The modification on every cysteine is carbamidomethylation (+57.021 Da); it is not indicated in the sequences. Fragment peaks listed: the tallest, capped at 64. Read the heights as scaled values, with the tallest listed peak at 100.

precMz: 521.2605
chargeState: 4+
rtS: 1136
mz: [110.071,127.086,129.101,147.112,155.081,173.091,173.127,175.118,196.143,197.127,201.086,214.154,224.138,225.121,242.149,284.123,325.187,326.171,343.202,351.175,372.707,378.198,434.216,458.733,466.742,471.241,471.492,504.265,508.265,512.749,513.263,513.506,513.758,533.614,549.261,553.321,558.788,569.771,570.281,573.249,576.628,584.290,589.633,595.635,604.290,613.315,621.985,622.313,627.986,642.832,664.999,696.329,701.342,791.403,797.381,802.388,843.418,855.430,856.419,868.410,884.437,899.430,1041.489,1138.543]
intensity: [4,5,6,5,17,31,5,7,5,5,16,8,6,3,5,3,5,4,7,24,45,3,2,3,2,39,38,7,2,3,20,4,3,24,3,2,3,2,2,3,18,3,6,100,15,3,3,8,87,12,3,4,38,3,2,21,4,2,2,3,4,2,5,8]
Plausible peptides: {"AEPGEGTRPATVGDSSARPAR": "high, 99%"}
Modified residues: none
Calculated monoisotopic mass: 2081.0250 Da
Mass error: -5.8 ppm
Intensity explained: 63%
Bonds covered: 10 of 20
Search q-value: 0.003
Protein: Death-inducer obliterator 1 (DIDO1, Q9BTC0)
Protein positions: 1636-1656
Taxon: Homo sapiens
Precursor neutral mass: 2081.013 Da
Peak labels:
127.086 internal PG-CO
155.081 internal PG
173.091 a2
175.118 y1
201.086 b2
284.123 internal EPG
372.707 y7^2+
458.733 y9^2+
471.241 y19^4+
471.492 y19^4+ iso1
508.265 y10^2+
533.614 y16^3+
553.321 y5-NH3
558.788 y11^2+
576.628 y17^3+
595.635 y18^3+
627.986 y19^3+
642.832 y13^2+
791.403 y16-NH3^2+
855.430 y17-H2O^2+
884.437 y18-NH3^2+
899.430 y9-NH3

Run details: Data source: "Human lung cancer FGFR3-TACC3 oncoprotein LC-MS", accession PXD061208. The biological source of the sample is Homo sapiens. The proteins were cleaved with trypsin. These are HCD spectra acquired on Orbitrap Exploris 480.